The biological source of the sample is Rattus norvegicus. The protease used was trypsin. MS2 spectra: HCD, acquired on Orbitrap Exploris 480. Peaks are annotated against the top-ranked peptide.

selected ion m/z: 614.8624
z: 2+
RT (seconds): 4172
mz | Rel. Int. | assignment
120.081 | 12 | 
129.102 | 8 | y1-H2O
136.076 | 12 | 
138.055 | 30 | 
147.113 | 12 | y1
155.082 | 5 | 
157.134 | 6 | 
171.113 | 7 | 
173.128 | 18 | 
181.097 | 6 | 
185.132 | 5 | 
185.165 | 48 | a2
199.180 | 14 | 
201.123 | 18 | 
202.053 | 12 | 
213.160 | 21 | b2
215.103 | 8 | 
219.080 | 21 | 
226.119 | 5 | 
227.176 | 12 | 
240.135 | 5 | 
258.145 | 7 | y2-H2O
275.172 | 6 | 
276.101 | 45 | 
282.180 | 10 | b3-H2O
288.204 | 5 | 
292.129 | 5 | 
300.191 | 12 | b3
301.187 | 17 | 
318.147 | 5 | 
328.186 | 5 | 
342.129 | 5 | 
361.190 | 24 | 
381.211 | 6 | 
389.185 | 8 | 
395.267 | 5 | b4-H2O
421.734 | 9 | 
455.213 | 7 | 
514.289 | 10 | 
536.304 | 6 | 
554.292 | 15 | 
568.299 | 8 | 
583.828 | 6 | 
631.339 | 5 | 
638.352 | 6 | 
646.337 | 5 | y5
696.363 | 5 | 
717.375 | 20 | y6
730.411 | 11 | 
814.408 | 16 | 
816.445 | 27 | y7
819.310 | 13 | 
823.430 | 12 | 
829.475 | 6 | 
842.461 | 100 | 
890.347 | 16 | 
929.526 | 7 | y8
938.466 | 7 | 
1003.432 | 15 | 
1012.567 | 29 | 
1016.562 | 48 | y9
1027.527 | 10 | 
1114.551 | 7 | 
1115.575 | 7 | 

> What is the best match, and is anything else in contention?
* LVSIVAEQLEK 99%
Likely also present: AM[+15.9949]GLPEDLIQK (2+), giving 219.080 is b2 | 275.172 is y2 | 276.101 is b3 | 389.185 is b4 | 842.461 is y7 | 1012.567 is y9